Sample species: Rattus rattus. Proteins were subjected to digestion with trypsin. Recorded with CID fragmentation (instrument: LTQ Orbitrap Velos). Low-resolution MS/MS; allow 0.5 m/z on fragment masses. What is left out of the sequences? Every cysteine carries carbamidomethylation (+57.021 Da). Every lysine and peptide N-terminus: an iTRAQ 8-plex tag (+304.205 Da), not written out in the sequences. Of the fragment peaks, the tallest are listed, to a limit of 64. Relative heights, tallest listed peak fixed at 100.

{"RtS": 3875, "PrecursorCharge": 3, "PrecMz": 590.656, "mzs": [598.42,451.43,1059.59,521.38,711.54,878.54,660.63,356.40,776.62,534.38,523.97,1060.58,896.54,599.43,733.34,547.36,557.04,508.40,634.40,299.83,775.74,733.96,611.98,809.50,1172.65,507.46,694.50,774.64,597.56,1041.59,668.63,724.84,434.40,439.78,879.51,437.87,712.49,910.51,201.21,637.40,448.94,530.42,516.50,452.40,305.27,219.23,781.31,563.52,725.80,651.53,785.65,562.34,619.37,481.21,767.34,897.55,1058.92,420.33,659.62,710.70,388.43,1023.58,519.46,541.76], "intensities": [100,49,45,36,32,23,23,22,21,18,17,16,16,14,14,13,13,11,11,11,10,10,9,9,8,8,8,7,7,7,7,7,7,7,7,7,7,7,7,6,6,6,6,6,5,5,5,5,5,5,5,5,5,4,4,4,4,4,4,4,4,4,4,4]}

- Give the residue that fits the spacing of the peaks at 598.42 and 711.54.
  Spacing 113.12 -> leucine or isoleucine (L/I), residue mass 113.08.

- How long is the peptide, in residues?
  9 residues in total.

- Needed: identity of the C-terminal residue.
  K, that is, lysine.

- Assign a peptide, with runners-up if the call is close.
  EIFDSYIM[Oxidation]K [high, 99%]

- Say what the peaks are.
  y2^2: 299.83
y3^2: 356.40
y4^2: 437.87
b5-18^2: 439.78
b5^2: 448.94
y1: 451.43
y1 isotope: 452.40
a2: 519.46
b6-18^2: 521.38
b2: 547.36
y2: 598.42
y2 isotope: 599.43
b8^2: 660.63
y3: 711.54
y3 isotope: 712.49
b4: 809.50
b5-18: 878.54
b5-18 isotope: 879.51
b5: 896.54
b5 isotope: 897.55
b6-18: 1041.59
b6: 1059.59
b6 isotope: 1060.58
b7: 1172.65

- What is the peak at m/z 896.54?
  At m/z 896.54: b5, corresponding to the first 5 residues (EIFDS), charge 1+.

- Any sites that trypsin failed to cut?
  No missed sites.

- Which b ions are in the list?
  b2, b4, b5, b6, b7 and b8.

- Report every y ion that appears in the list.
  y1, y2, y3 and y4.